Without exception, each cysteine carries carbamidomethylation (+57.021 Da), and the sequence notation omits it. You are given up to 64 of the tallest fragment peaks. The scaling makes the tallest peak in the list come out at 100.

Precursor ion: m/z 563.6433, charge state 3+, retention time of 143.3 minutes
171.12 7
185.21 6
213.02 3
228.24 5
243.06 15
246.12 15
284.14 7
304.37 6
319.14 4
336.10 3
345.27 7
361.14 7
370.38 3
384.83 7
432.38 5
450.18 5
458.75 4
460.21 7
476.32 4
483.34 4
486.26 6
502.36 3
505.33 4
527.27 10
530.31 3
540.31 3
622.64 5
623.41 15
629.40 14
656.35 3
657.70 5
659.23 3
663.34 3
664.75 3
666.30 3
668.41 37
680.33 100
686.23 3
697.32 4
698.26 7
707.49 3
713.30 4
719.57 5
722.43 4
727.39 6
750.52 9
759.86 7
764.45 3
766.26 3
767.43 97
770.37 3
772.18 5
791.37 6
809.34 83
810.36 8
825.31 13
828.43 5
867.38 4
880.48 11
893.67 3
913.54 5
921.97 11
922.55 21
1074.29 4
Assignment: HVVFGQVLEGYDVVK
Confidence: secure
Elemental formula: C79H121N19O22
Theoretical neutral mass: 1687.8934 Da
Error: +8.7 ppm
Share of listed intensity explained: 61%
Backbone bonds with an ion: 11 of 14
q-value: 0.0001
Neutral mass: 1687.908 Da
Fragment assignments:
  246.12 y2
  336.10 b3
  345.27 y3
  460.21 y4
  483.34 b4
  505.33 b9 2+
  540.31 b5
  623.41 y5
  668.41 b6
  680.33 y6
  722.43 b13 2+
  767.43 b7
  809.34 y7
  810.36 y7 iso1
  880.48 b8
  922.55 y8

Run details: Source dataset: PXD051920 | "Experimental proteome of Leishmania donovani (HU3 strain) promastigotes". The sample material stems from Leishmania donovani. Sample details: strain: HU3; material: promastigote cells; time: mid-logarithmic growth phase; medium: RPMI with 10% fetal bovine serum and hemin. The digestion used trypsin. Recorded on LTQ Orbitrap Velos. The fragment scans are low resolution (about ±0.5 m/z).